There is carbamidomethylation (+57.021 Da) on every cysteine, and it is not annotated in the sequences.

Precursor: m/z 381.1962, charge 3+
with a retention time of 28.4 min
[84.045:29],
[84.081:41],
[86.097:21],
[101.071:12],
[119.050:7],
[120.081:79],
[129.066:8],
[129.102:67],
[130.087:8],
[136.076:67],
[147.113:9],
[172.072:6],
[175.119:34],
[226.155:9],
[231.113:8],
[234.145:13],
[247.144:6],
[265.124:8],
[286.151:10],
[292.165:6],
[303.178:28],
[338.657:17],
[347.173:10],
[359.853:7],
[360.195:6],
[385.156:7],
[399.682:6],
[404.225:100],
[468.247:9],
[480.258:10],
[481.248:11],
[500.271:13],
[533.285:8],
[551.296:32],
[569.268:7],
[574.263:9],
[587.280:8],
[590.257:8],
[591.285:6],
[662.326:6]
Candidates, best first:
1. YKGNQFTQR | very strong
Molecular formula: C50H76N16O15
Theoretical neutral mass: 1140.5676 Da
Precursor mass error: -0.7 ppm
Cleavages seen: 5 of 8
Taxon: Segatella baroniae
Neutral mass: 1140.567 Da
Ion assignments:
m/z 175.12: y1
m/z 303.18: y2
m/z 404.23: y3
m/z 551.30: y4
m/z 292.17: b2
m/z 591.29: b5
m/z 286.15: y2-17
m/z 533.29: y4-18
m/z 662.33: y5-17
m/z 481.25: y8-17^2
m/z 574.26: b5-17
m/z 172.07: internal GN
m/z 84.05: immonium Q-17
m/z 84.08: immonium K-17
m/z 101.07: immonium Q
m/z 120.08: immonium F
m/z 136.08: immonium Y

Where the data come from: The sample was obtained from Segatella baroniae B14. Sample details: strain: B14; material: cells; medium: M2-B. The proteins were cleaved with trypsin. Fragment spectra were generated by HCD and measured on Q Exactive HF.